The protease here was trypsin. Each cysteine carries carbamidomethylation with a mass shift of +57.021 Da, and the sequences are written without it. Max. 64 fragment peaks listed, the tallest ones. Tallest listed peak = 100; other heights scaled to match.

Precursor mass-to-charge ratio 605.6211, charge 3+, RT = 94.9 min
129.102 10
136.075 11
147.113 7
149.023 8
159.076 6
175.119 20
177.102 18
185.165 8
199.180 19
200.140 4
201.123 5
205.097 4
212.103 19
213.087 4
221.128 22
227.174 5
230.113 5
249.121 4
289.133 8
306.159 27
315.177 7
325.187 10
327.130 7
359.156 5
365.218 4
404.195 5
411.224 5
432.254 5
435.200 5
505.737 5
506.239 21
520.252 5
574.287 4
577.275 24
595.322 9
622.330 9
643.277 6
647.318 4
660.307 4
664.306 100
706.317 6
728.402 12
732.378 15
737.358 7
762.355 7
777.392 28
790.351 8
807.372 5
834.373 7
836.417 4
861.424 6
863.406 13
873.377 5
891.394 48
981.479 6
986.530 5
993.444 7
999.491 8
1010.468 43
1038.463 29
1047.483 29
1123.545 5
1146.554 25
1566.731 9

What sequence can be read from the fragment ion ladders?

A neutral mass of 1813.841 Da follows from the precursor at m/z 605.6211 with charge 3+.

y series, C-terminal residue first, counted from water plus a proton (19.018):
y1 175.119: +156.101 = R
y2 306.159: +131.040 = M
y3 435.200: +129.041 = E
y4 506.239: +71.039 = A
y5 577.275: +71.036 = A
y6 664.306: +87.031 = S
y7 777.392: +113.086 = L/I
y9 981.479: +204.087 = a gap that fits F + G (order open)
y(n) 1566.731: +585.252 = residues not identified by this step
Remainder from the last y ion to MH+: 248.12 = a gap that fits F + T (order open)

b-ion ladder, read starting at the N-terminus, from a single proton (1.007):
b2 249.121: +248.114 = a gap that fits F + T (order open)
b4 520.252: +271.131 = a gap that fits D + R (order open)
b(n) 706.317: +186.065 = a gap that fits W, or A + D, or E + G (order open)
b(n) 834.373: +128.056 = Q
b(n) 891.394: +57.021 = G
b(n) 1038.463: +147.069 = F

These singly charged ions give only part of the sequence: <248.114><271.131><186.065>QGFLSAAEMR. Leu and Ile weigh the same, so both are written L.

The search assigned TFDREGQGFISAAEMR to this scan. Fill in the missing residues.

248.114 = TF (calculated 248.116)
271.131 = DR (calculated 271.128)
186.065 = EG (calculated 186.064)
Total: 1813.842 Da calculated, 1813.841 Da from the precursor.

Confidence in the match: 99%
Assigned peaks: y6 664.306; b8 891.394; a9 1010.468; b9 1038.463; y7 777.392; y2 306.159; y5 577.275; a2 221.128; y4 506.239; y1 175.119; int. SAA-18 212.103; int. GF-28 177.102; a8 863.406; y14 1566.731; y2-17 289.133; b7 834.373; int. SA 159.076; b6 706.317; y9 981.479; int. IS 201.123; int. SAAE 359.156; b4 520.252; b8-18 873.377; y3 435.200; int. SAA 230.113; int. GF 205.097; b2 249.121